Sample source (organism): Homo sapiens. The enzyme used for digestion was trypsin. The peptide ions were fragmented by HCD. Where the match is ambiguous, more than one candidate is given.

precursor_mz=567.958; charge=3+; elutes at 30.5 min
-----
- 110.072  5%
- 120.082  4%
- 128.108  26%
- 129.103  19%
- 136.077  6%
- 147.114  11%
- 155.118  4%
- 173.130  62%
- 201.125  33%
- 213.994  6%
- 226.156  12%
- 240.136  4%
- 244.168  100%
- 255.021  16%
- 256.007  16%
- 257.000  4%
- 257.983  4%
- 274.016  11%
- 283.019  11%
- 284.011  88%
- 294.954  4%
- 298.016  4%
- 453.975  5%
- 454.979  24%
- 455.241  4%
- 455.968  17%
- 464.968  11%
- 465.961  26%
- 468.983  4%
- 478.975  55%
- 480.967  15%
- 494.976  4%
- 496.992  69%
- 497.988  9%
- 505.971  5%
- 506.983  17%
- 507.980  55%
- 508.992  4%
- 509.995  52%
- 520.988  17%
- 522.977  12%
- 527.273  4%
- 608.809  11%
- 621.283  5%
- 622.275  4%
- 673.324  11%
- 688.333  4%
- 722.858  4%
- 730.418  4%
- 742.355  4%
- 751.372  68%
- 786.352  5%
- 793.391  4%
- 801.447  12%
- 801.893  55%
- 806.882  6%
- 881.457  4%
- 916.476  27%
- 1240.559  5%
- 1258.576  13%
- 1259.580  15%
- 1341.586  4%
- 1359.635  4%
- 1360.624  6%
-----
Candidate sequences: {"VTGVEYHN[+0.9840]AGTQTVPK": 0.99}
PTMs: deamidation on N8 | Molecular formula: C74H116N20O26 | Theoretical neutral mass: 1700.8370 Da | Protein's organism: Homo sapiens | Measured neutral mass: 1700.852 Da | Residues whose order the peaks leave open: G10-Q12
Ion assignments: 147.114 -> y1 | 244.168 -> y2 | 730.418 -> y7 | 801.447 -> y8 | 916.476 -> y9 | 527.273 -> y10 2+ | 608.809 -> y11 2+ | 673.324 -> y12 2+ | 722.858 -> y13 2+ | 751.372 -> y14 2+ | 801.893 -> y15 2+ | 201.125 -> b2 | 1258.576 -> b12 | 1359.635 -> b13 | 129.103 -> y1-H2O | 226.156 -> y2-H2O | 742.355 -> y14-H2O 2+ | 793.391 -> y15-NH3 2+ | 240.136 -> b3-H2O | 1240.559 -> b12-H2O | 621.283 -> b12-NH3 2+ | 1341.586 -> b13-H2O | 173.130 -> a2 | 110.072 -> Imm-H | 136.077 -> Imm-Y | 1259.580 -> b12 isotope